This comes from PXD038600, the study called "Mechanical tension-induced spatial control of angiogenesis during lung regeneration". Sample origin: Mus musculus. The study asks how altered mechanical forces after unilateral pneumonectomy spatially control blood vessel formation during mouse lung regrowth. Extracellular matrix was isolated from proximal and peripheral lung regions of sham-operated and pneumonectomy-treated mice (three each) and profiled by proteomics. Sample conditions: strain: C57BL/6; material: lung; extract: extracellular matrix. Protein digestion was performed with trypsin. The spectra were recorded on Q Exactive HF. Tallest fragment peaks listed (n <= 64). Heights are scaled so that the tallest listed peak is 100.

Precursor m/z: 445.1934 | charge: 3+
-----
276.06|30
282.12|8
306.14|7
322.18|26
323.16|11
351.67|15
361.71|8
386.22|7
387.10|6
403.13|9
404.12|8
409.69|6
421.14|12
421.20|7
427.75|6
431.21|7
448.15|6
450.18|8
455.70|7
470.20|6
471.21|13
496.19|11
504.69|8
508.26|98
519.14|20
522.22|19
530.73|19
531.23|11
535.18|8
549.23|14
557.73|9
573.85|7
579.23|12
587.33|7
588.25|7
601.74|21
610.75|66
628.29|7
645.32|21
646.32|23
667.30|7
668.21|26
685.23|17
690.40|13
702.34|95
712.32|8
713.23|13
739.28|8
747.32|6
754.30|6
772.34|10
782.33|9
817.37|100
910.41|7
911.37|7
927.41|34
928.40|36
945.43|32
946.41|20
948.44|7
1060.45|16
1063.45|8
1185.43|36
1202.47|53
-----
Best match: IC[+57.0215]DQDGHWFR - almost certain
Calculated mass: 1332.5670 Da | Intensity explained: 64% | Backbone bonds with an ion: 8 of 9 | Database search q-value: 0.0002 | Organism: Mus musculus | Observed mass: 1332.558 Da | Residues whose order the peaks leave open: F9-R10
Labelled peaks: 276.06 (internal-C[+57.0215]D); 322.18 (y2); 323.16 (y4^2); 351.67 (y5^2); 404.12 (internal-C[+57.0215]DQ); 471.21 (internal-HWF); 496.19 (internal-DGHW); 508.26 (y3); 519.14 (internal-C[+57.0215]DQD); 522.22 (y8-NH3^2); 530.73 (y8^2); 601.74 (y9-H2O^2); 610.75 (y9^2); 628.29 (y4-NH3); 645.32 (y4); 702.34 (y5); 817.37 (y6); 927.41 (y7-H2O); 928.40 (y7-NH3); 945.43 (y7); 1060.45 (y8); 1202.47 (y9-H2O)